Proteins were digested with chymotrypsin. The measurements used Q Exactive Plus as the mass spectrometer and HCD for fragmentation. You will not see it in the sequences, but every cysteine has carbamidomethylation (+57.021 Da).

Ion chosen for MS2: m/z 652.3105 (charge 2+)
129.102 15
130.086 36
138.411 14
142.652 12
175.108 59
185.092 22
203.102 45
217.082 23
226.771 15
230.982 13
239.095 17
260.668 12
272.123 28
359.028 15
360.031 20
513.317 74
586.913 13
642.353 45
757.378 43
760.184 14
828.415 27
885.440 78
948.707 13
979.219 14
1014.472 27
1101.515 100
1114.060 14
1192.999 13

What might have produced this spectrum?
TTSEGADEPQRL (confident)

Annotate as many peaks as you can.
- 513.317: y4
- 642.353: y5
- 757.378: y6
- 828.415: y7
- 885.440: y8
- 1014.472: y9
- 1101.515: y10
- 203.102: b2
- 185.092: b2-H2O
- 272.123: b3-H2O
- 175.108: a2
- 217.082: SE internal

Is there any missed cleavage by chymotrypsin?
Zero missed sites.

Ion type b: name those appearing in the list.
b2.

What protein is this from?
Galactokinase (GALK1, P51570), residues 77 to 88.